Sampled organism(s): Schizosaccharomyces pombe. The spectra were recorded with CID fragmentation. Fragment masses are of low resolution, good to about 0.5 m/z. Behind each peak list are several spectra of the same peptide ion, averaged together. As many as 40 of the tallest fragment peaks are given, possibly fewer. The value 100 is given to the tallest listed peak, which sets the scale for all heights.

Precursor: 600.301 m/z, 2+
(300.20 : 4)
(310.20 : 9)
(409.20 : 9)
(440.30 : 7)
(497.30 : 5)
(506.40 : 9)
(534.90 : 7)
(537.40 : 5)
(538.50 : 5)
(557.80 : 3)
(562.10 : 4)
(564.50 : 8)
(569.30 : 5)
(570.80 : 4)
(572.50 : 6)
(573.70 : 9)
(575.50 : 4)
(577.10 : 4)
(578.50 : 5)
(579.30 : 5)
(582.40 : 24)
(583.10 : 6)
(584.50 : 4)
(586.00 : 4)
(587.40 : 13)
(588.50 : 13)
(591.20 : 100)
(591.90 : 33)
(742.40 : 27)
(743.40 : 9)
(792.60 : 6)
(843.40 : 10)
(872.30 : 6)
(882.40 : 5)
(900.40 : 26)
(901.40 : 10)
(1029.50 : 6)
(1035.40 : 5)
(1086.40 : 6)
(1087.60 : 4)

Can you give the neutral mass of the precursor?
That works out to 1198.587 Da: (m/z − 1.00728) × 2.

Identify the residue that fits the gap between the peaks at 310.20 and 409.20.
The spacing comes out at 99.00. That corresponds to valine (V), residue mass 99.07.

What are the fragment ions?
310.20,y2
409.20,y3
742.40,y6
843.40,y7
900.40,y8
1029.50,y9
1086.40,y10
300.20,b3
882.40,y8-H2O
506.40,y9-H2O++
440.30,b5-H2O
587.40,b6-H2O
1035.40,b10-H2O
591.20,parent-H2O++
743.40,y6 13C
901.40,y8 13C
1087.60,y10 13C

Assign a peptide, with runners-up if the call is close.
LGEGTFGEVYK, very high, 99%

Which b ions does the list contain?
b3.

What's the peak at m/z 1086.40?
The signal at m/z 1086.40 is annotated y10: the last 10 residues (GEGTFGEVYK), charge 1+.

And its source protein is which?
Probable cyclin-dependent kinase 9 (cdk9, Q96WV9), residues 42 to 52.